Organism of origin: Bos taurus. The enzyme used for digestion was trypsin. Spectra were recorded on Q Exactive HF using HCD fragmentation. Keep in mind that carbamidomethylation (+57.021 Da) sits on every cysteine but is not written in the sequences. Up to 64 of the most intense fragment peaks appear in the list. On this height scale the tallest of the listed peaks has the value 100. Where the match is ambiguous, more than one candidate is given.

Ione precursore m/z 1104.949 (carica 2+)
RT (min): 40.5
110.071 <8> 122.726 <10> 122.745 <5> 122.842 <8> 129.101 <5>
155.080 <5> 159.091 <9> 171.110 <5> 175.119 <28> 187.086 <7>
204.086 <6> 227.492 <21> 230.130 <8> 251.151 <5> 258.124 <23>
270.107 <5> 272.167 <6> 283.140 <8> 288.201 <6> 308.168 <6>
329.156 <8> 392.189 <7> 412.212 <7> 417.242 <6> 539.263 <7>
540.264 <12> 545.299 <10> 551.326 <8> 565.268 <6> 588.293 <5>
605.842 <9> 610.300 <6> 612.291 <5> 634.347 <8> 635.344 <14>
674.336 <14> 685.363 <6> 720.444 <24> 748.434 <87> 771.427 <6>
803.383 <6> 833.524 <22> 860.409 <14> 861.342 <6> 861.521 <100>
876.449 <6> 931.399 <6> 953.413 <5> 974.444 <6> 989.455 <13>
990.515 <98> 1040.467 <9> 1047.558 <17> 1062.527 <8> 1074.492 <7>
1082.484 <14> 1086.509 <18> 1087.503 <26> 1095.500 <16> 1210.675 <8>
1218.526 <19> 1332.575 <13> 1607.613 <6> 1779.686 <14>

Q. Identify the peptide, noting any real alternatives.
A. AWATGDCDNGGDEWEQEIR
Confidence: 0.99

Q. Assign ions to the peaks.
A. immonium W at 159.091, y1 at 175.119, a2 at 230.130, b2 at 258.124, y2 at 288.201, b3 at 329.156, y3 at 417.242, y4 at 545.299, y5 at 674.336, y6 at 860.409, y7 at 989.455, y10 at 1218.526, y11 at 1332.575, y13 at 1607.613, y15 at 1779.686

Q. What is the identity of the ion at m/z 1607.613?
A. m/z 1607.613 is labelled y13, which refers to the last 13 residues (CDNGGDEWEQEIR), charge 1+.

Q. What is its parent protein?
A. Serine/threonine-protein phosphatase CPPED1 (CPPED1, Q58DC0), residues 48 to 66.

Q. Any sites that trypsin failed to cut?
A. Missed sites: 0.